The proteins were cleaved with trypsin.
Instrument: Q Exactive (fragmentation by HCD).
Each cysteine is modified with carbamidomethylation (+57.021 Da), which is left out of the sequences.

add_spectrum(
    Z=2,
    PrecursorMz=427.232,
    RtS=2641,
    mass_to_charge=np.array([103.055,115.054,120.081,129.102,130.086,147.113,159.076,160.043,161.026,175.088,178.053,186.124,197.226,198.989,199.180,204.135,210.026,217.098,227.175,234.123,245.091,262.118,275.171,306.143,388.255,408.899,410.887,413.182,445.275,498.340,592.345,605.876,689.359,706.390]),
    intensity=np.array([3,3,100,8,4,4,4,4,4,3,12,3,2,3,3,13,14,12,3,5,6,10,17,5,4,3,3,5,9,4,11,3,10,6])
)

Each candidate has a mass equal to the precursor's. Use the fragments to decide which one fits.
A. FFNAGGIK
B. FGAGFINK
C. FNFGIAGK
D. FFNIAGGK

C: FNFGIAGK. Totals of matched b and y ions: 3 for A, 2 for B, 8 for C and 4 for D.

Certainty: 99%
Identified fragments: 147.113: y1+ | 204.135: y2+ | 275.171: y3+ | 388.255: y4+ | 445.275: y5+ | 592.345: y6+ | 706.390: y7+ | 262.118: b2+ | 129.102: y1-H2O+ | 130.086: y1-NH3+ | 186.124: y2-H2O+ | 689.359: y7-NH3+ | 245.091: b2-NH3+ | 234.123: a2+ | 120.081: imm. F